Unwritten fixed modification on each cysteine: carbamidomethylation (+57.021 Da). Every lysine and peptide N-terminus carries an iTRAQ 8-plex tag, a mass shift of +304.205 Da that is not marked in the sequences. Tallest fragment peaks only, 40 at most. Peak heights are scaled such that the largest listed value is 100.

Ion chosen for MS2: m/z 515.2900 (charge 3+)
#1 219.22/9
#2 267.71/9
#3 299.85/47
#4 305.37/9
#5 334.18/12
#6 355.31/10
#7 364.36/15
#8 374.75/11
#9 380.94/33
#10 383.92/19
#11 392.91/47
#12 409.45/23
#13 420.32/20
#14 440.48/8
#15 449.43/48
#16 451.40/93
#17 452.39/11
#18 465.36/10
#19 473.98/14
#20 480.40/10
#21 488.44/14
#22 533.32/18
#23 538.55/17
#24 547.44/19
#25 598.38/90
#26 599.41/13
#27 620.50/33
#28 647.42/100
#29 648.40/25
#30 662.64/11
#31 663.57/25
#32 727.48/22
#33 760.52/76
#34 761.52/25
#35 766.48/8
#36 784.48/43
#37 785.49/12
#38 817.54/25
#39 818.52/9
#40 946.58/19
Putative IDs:
  DLNLGEM(+15.99)K - 99%
Chemical formula: C52[13C]14H114N16[15N]2O21S
Intensity explained: 85%
Precursor neutral mass: 1542.848 Da
Stretches of unproven order: none
Peak annotations: 647.42 is b3, 451.40 is y1, 598.38 is y2, 760.52 is b4, 449.43 is y5(2+), 299.85 is y2(2+), 392.91 is y4(2+), 784.48 is y4, 380.94 is b4(2+), 761.52 is b4 iso1, 817.54 is b5, 648.40 is b3 iso1, 409.45 is b5(2+), 727.48 is y3, 420.32 is b1, 946.58 is b6, 547.44 is b7(2+), 383.92 is y4-H2O(2+), 533.32 is b2, 538.55 is b7-H2O(2+), 364.36 is y3(2+), 473.98 is b6(2+), 599.41 is y2 iso1, 785.49 is y4 iso1, 452.39 is y1 iso1, 818.52 is b5 iso1, 766.48 is y4-H2O, 440.48 is y5-H2O(2+)

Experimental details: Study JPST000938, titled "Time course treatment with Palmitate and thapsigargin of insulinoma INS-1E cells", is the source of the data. The sample comes from Rattus rattus. Sample details: material: INS-1E insulinoma cells; strain: INS-1E. The sample was digested using trypsin. Tandem mass spectra were obtained on LTQ Orbitrap Velos by means of CID fragmentation. The fragment scans are low resolution (about ±0.5 m/z).